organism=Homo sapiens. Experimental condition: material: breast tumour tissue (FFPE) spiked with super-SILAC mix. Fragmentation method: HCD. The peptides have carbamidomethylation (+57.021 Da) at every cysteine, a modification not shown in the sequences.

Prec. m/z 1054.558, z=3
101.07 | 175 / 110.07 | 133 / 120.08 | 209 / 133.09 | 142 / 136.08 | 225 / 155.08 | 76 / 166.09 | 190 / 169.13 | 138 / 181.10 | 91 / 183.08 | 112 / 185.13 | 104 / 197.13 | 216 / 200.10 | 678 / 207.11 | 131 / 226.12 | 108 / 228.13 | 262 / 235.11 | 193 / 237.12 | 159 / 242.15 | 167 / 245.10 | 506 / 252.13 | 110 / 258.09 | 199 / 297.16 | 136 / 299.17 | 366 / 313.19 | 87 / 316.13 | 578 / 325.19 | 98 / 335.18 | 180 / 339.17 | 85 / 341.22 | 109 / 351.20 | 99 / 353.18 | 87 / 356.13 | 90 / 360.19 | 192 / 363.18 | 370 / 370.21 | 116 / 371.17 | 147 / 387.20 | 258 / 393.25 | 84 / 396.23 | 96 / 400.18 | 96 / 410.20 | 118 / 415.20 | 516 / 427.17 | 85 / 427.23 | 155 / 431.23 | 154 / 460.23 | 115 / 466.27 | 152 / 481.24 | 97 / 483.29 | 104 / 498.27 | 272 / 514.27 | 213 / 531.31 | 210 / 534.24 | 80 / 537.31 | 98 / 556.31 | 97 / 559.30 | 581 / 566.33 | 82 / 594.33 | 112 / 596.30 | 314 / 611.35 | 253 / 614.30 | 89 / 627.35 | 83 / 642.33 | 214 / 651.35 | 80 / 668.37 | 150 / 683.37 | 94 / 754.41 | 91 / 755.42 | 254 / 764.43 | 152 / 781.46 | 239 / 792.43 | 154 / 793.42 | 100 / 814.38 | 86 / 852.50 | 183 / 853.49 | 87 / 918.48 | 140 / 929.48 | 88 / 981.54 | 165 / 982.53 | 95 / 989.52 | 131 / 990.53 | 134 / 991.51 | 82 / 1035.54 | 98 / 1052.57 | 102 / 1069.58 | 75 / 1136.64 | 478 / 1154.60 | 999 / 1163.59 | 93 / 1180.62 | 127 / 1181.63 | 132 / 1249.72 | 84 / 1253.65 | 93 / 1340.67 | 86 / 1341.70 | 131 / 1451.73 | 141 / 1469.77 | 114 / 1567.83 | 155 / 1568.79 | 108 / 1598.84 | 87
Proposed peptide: AQVQALGLAEAQPM(ox)AVVQSVPGAHPVPVYAF
Est. probability: 0.99
Other candidates: none
Modifications: oxidation on M14
Calculated mass: 3160.6379 Da
Backbone bonds with an ion: 21 of 30
Source protein: Protein PML (PML, P29590)
Protein positions: 427-457
Species: Homo sapiens
Order not fixed by the main ion series: A1-Q2, P13-V16, V17-Q18, P21-A23, P25-V26, P27-V28
Annotated peaks: 1154.60 [y11]; 200.10 [b2]; 559.30 [internal-PGAHPV]; 316.13 [internal-PM(ox)A]; 415.20 [internal-PM(ox)AV]; 363.18 [internal-PGAH]; 299.17 [b3]; 596.30 [y5]; 498.27 [b5]; 611.35 [b6]; 781.46 [b8]; 136.08 [imm(Y)]; 642.33 [internal-PM(ox)AVVQ]; 514.27 [internal-PM(ox)AVV]; 120.08 [imm(F)]; 360.19 [internal-PVY]; 166.09 [y1]; 852.50 [b9]; 101.07 [imm(Q)]; 242.15 [internal-ALG]; 981.54 [b10]; 237.12 [y2]; 1567.83 [y15]; 427.23 [b4]; 792.43 [y7]; 431.23 [internal-PVYA]; 764.43 [b8-NH3]; 668.37 [b7]; 1451.73 [y14-NH3]; 297.16 [internal-AQP]; 110.07 [imm(H)]; 1181.63 [b12+i]; 1180.62 [b12]; 410.20 [b4-NH3]; 370.21 [internal-QALG]; 460.23 [internal-PGAHP]; 183.08 [b2-NH3]; 594.33 [b6-NH3]; 226.12 [internal-PGA]; 1052.57 [b11]; 325.19 [internal-VPGA]; 1035.54 [b11-NH3]; 481.24 [b5-NH3]; 556.31 [internal-PVPVY]; 400.18 [y3]; 1163.59 [b12-NH3]; 1253.65 [y12]; 929.48 [y8]; 313.19 [internal-QAL]; 1340.67 [y13]; 393.25 [internal-PVPV]; 627.35 [y12^2]; 991.51 [y19^2]; 651.35 [b7-NH3]